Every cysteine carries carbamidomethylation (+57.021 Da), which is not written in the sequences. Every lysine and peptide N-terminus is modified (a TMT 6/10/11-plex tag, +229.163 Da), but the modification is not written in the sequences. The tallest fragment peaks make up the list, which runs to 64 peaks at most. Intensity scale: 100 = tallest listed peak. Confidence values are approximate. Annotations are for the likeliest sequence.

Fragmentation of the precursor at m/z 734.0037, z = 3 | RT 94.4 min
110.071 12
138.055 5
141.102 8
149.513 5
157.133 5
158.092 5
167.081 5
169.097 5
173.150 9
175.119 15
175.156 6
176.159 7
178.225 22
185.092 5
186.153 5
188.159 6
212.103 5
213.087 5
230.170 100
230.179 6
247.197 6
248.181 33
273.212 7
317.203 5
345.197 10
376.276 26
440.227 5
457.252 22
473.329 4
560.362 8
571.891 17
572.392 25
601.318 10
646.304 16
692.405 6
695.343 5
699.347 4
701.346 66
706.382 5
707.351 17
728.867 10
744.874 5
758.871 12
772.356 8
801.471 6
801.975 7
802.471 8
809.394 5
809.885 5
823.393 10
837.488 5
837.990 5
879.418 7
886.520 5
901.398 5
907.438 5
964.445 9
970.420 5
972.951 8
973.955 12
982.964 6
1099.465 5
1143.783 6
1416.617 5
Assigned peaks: {"intact tag": 230.170, "parent-H3PO4+++": 701.346, "y5+": 457.252, "b3+": 646.304, "y1+": 175.119, "b9-H3PO4++": 758.871, "y12-H3PO4++": 728.867, "b10-H3PO4++": 823.393, "b6-H3PO4++": 601.318, "b1+": 345.197, "y8+": 772.356, "y14-H3PO4++": 879.418, "y1-NH3+": 158.092, "b12-H3PO4++": 907.438, "a1+": 317.203, "y11-H3PO4+": 1099.465, "y5-NH3+": 440.227, "y10-H3PO4+": 970.420, "y9+": 901.398}
Best candidate: DWDKES(ph)EGEEPAGGR
Confidence: confident
Modifications: phosphorylation on S6; Calculated mass: 2198.9887 Da; Intensity explained: 46%; Organism: Mus musculus; Measured neutral mass: 2198.989 Da; Stretches of unproven order: W2-D3, K4-S6, G8-E10, P11-G14

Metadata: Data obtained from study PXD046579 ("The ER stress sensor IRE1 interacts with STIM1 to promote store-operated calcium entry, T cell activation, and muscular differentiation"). Sampled organism(s): Mus musculus. Experimental condition: strain: mouse embryonic fibroblasts; material: cells; medium: 25 mM glucose medium; extract: Fe-NTA phosphopeptide enrichment; mixed genotypes: IRE1 knockout and IRE1 knockout with IRE1-HA re-expression. Digested with trypsin. Fragmentation: HCD; instrument: Orbitrap Fusion Lumos.